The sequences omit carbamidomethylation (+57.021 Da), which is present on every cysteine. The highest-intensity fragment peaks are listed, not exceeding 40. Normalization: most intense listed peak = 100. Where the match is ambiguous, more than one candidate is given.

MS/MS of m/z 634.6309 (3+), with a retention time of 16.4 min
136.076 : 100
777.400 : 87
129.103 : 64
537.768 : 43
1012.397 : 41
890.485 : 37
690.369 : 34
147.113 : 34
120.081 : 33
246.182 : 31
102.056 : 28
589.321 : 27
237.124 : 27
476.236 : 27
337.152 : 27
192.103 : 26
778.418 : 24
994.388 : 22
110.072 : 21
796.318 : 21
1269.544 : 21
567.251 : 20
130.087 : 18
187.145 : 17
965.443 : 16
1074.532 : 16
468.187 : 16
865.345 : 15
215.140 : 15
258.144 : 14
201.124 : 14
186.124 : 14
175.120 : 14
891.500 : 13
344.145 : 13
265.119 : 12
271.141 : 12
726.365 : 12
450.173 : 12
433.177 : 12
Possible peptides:
1. ESHNVNDSELSTIDDVK: 99%
Modifications: none
Chemical formula: C77H124N22O34
Precursor error: +3.1 ppm
Matched intensity: 60%
Bonds covered: 10 of 16
Taxon: Plasmodium falciparum
Residues the ladder does not order: E1-N4, N6-D7, S8-E9
Peak identities: 147.113: y1, 246.182: y2, 476.236: y4, 589.321: y5, 690.369: y6, 777.400: y7, 890.485: y8, 468.187: b4, 567.251: b5, 796.318: b7, 1012.397: b9, 129.103: y1-18, 130.087: y1-17, 450.173: b4-18, 865.345: b8-18, 433.177: b8-18^2, 994.388: b9-18, 102.056: a1, 187.145: TI-28 internal, 201.124: LS internal, 215.140: TI internal, 344.145: IDD internal, 110.072: imm H

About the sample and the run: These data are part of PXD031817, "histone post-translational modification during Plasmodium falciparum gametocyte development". Sample: Plasmodium falciparum 3D7. Sample conditions: strain: 3D7; material: gametocytes; extract: acid-extracted histones, in-gel digest. Enzyme: trypsin. What were the spectra measured on? Q Exactive Plus.